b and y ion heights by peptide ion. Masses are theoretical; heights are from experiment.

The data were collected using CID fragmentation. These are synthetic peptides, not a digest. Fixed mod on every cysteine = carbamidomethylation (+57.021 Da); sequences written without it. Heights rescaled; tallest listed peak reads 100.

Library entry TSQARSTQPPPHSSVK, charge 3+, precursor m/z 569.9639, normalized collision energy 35
{189.087, 3} [b2]
{279.156, 1} [y5 2+]
{316.162, 1} [b6 2+]
{317.146, 1} [b3]
{327.682, 4} [y6 2+]
{333.213, 1} [y3]
{366.685, 4} [b7 2+]
{376.208, 13} [y7 2+]
{420.245, 2} [y4]
{424.735, 100} [y8 2+]
{430.715, 19} [b8 2+]
{479.241, 10} [b9 2+]
{488.764, 4} [y9 2+]
{527.767, 5} [b10 2+]
{539.288, 6} [y10 2+]
{544.284, 10} [b5]
{557.304, 3} [y5]
{582.804, 1} [y11 2+]
{631.316, 2} [b6]
{654.357, 15} [y6]
{660.855, 3} [y12 2+]
{696.373, 25} [y13 2+]
{732.363, 10} [b7]
{751.410, 39} [y7]
{760.402, 40} [y14 2+]
{781.390, 13} [b15 2+]
{803.918, 2} [y15 2+]
{848.462, 81} [y8]
{860.422, 66} [b8]
{957.475, 1} [b9]
{976.521, 1} [y9]

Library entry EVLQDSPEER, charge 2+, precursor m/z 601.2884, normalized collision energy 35
{175.119, 1} [y1]
{229.118, 9} [b2]
{304.162, 8} [y2]
{309.148, 1} [y5 2+]
{342.202, 7} [b3]
{430.691, 30} [y7 2+]
{433.204, 3} [y3]
{470.261, 11} [b4]
{487.233, 79} [y8 2+]
{530.257, 70} [y4]
{536.767, 1} [y9 2+]
{585.288, 15} [b5]
{617.289, 61} [y5]
{672.320, 9} [b6]
{732.316, 100} [y6]
{769.373, 1} [b7]
{860.374, 42} [y7]
{898.415, 3} [b8]
{973.458, 24} [y8]
{1027.458, 3} [b9]
{1072.527, 1} [y9]

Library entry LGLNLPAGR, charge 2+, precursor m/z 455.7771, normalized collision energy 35
{171.113, 2} [b2]
{175.119, 1} [y1]
{232.140, 1} [y2]
{257.161, 1} [y5 2+]
{284.197, 7} [b3]
{303.178, 2} [y3]
{314.182, 1} [y6 2+]
{370.724, 16} [y7 2+]
{398.240, 16} [b4]
{399.235, 5} [y8 2+]
{400.230, 100} [y4]
{511.324, 26} [b5]
{513.314, 22} [y5]
{608.377, 1} [b6]
{627.357, 35} [y6]
{679.414, 1} [b7]
{736.435, 1} [b8]
{740.441, 5} [y7]
{797.463, 8} [y8]

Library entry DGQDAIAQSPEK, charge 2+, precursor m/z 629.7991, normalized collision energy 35
{276.155, 1} [y2]
{301.114, 4} [b3]
{373.208, 17} [y3]
{386.714, 1} [y7 2+]
{416.141, 7} [b4]
{460.240, 61} [y4]
{487.178, 24} [b5]
{543.775, 5} [y10 2+]
{572.286, 6} [y11 2+]
{588.299, 26} [y5]
{600.262, 58} [b6]
{659.336, 100} [y6]
{671.299, 17} [b7]
{772.420, 46} [y7]
{799.358, 39} [b8]
{843.457, 14} [y8]
{886.390, 18} [b9]
{958.484, 19} [y9]
{983.443, 1} [b10]
{1086.543, 1} [y10]
{1112.485, 5} [b11]

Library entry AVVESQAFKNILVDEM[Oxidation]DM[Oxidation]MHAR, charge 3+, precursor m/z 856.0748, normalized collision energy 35
{246.156, 3} [y2]
{270.181, 12} [b3]
{331.149, 4} [y5 2+]
{383.215, 24} [y3]
{399.224, 16} [b4]
{462.180, 17} [y7 2+]
{480.761, 7} [b9 2+]
{486.256, 13} [b5]
{514.255, 8} [y4]
{526.702, 38} [y8 2+]
{537.783, 65} [b10 2+]
{584.215, 16} [y9 2+]
{594.325, 40} [b11 2+]
{614.314, 29} [b6]
{633.749, 24} [y10 2+]
{650.867, 47} [b12 2+]
{685.352, 29} [b7]
{690.291, 30} [y11 2+]
{700.401, 30} [b13 2+]
{746.833, 19} [y12 2+]
{757.914, 31} [b14 2+]
{776.318, 18} [y6]
{803.855, 46} [y13 2+]
{822.436, 39} [b15 2+]
{832.420, 46} [b8]
{923.353, 66} [y7]
{941.436, 40} [y15 2+]
{953.467, 9} [b17 2+]
{960.515, 52} [b9]
{976.955, 30} [y16 2+]
{1040.984, 48} [y17 2+]
{1052.396, 74} [y8]
{1074.558, 33} [b10]
{1084.500, 82} [y18 2+]
{1092.505, 33} [b19 2+]
{1149.022, 31} [y19 2+]
{1161.034, 38} [b20 2+]
{1167.423, 100} [y9]
{1187.642, 51} [b11]
{1196.553, 63} [b21 2+]
{1198.556, 38} [y20 2+]
{1266.491, 30} [y10]
{1300.726, 36} [b12]
{1379.575, 11} [y11]
{1399.794, 27} [b13]
{1492.659, 1} [y12]
{1514.821, 24} [b14]
{1643.864, 2} [b15]

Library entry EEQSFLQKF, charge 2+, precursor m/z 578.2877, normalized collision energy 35
{166.086, 12} [y1]
{259.092, 9} [b2]
{268.166, 1} [y4 2+]
{294.181, 100} [y2]
{385.216, 5} [y6 2+]
{387.151, 6} [b3]
{422.240, 70} [y3]
{449.245, 28} [y7 2+]
{474.183, 5} [b4]
{495.748, 41} [b8 2+]
{513.766, 5} [y8 2+]
{535.324, 100} [y4]
{621.251, 10} [b5]
{682.392, 35} [y5]
{734.336, 19} [b6]
{769.424, 70} [y6]
{862.394, 38} [b7]
{897.483, 27} [y7]
{990.489, 14} [b8]
{1026.526, 1} [y8]

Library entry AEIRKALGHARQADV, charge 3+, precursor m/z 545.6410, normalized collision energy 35
{201.087, 5} [b2]
{233.113, 5} [y2]
{304.150, 1} [y3]
{314.171, 3} [b3]
{330.177, 3} [y6 2+]
{335.206, 1} [b6 2+]
{391.748, 6} [b7 2+]
{398.707, 44} [y7 2+]
{420.259, 6} [b8 2+]
{427.217, 15} [y8 2+]
{470.272, 9} [b4]
{483.759, 10} [y9 2+]
{488.788, 86} [b9 2+]
{519.278, 8} [y10 2+]
{524.307, 24} [b10 2+]
{583.325, 6} [y11 2+]
{588.310, 22} [y5]
{598.367, 6} [b5]
{602.357, 18} [b11 2+]
{659.347, 76} [y6]
{661.376, 12} [y12 2+]
{666.386, 4} [b12 2+]
{669.404, 7} [b6]
{701.905, 30} [b13 2+]
{717.918, 21} [y13 2+]
{759.418, 100} [b14 2+]
{782.439, 18} [y14 2+]
{782.488, 18} [b7]
{796.406, 9} [y7]
{839.510, 22} [b8]
{853.427, 17} [y8]
{966.512, 2} [y9]
{976.569, 1} [b9]
{1037.549, 1} [y10]

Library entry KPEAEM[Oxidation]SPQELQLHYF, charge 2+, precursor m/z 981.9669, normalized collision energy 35
{329.150, 2} [y2]
{355.198, 3} [b3]
{426.235, 2} [b4]
{466.208, 17} [y3]
{539.272, 1} [y8 2+]
{555.277, 6} [b5]
{572.253, 1} [b10 2+]
{579.293, 7} [y4]
{587.798, 1} [y9 2+]
{628.795, 1} [b11 2+]
{631.314, 1} [y10 2+]
{692.824, 3} [b12 2+]
{702.313, 4} [b6]
{704.832, 1} [y11 2+]
{707.351, 8} [y5]
{749.366, 7} [b13 2+]
{769.353, 1} [y12 2+]
{789.345, 8} [b7]
{804.872, 3} [y13 2+]
{817.896, 79} [b14 2+]
{820.435, 11} [y6]
{886.398, 5} [b8]
{899.427, 100} [b15 2+]
{917.919, 18} [y15 2+]
{1014.456, 4} [b9]
{1077.536, 1} [y8]
{1143.499, 10} [b10]
{1174.589, 16} [y9]
{1256.583, 13} [b11]
{1261.621, 8} [y10]
{1384.641, 15} [b12]
{1408.657, 5} [y11]
{1497.725, 31} [b13]
{1537.699, 2} [y12]
{1608.736, 6} [y13]
{1634.784, 1} [b14]
{1737.779, 5} [y14]
{1834.832, 1} [y15]

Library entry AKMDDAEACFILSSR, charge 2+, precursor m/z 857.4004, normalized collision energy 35
{262.151, 1} [y2]
{331.180, 8} [b3]
{349.183, 17} [y3]
{381.160, 2} [b7 2+]
{441.729, 2} [y7 2+]
{446.207, 16} [b4]
{462.267, 30} [y4]
{477.247, 2} [y8 2+]
{496.694, 4} [b9 2+]
{561.234, 34} [b5]
{570.228, 5} [b10 2+]
{575.351, 16} [y5]
{577.287, 3} [y10 2+]
{632.271, 12} [b6]
{683.312, 7} [b12 2+]
{692.314, 12} [y12 2+]
{722.420, 28} [y6]
{726.828, 16} [b13 2+]
{757.834, 7} [y13 2+]
{761.313, 30} [b7]
{770.345, 9} [b14 2+]
{821.882, 81} [y14 2+]
{832.351, 34} [b8]
{882.450, 62} [y7]
{953.487, 87} [y8]
{992.381, 12} [b9]
{1082.530, 73} [y9]
{1139.450, 20} [b10]
{1153.567, 100} [y10]
{1252.534, 33} [b11]
{1268.594, 43} [y11]
{1365.618, 30} [b12]
{1383.621, 60} [y12]
{1452.650, 7} [b13]
{1514.661, 55} [y13]
{1539.682, 9} [b14]

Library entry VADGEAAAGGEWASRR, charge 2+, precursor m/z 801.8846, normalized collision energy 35
{286.140, 1} [b3]
{331.220, 1} [y2]
{343.161, 1} [b4]
{418.252, 1} [y3]
{459.731, 1} [y8 2+]
{472.204, 2} [b5]
{489.289, 1} [y4]
{495.249, 1} [y9 2+]
{530.768, 1} [y10 2+]
{543.241, 1} [b6]
{566.286, 15} [y11 2+]
{614.278, 1} [b7]
{630.808, 1} [y12 2+]
{659.318, 100} [y13 2+]
{675.369, 4} [y5]
{685.315, 1} [b8]
{716.832, 6} [y14 2+]
{742.337, 1} [b9]
{752.350, 1} [y15 2+]
{861.433, 1} [y7]
{918.454, 1} [y8]
{928.401, 1} [b11]
{989.491, 1} [y9]
{1060.528, 1} [y10]
{1114.480, 3} [b12]
{1131.565, 1} [y11]
{1185.517, 1} [b13]
{1260.608, 1} [y12]
{1272.549, 1} [b14]
{1317.629, 1} [y13]
{1428.650, 3} [b15]
{1432.656, 1} [y14]

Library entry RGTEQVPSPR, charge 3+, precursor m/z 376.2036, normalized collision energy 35
{158.092, 1} [b3 2+]
{175.119, 1} [y1]
{228.632, 53} [y4 2+]
{272.172, 2} [y2]
{278.166, 3} [y5 2+]
{286.643, 6} [b5 2+]
{315.178, 1} [b3]
{336.177, 100} [b6 2+]
{342.195, 1} [y6 2+]
{359.204, 2} [y3]
{384.704, 1} [b7 2+]
{406.717, 1} [y7 2+]
{428.220, 1} [b8 2+]
{444.220, 1} [b4]
{456.257, 91} [y4]
{457.241, 24} [y8 2+]
{476.746, 1} [b9 2+]
{485.751, 1} [y9 2+]
{555.325, 2} [y5]
{572.279, 31} [b5]
{671.347, 20} [b6]
{683.383, 1} [y6]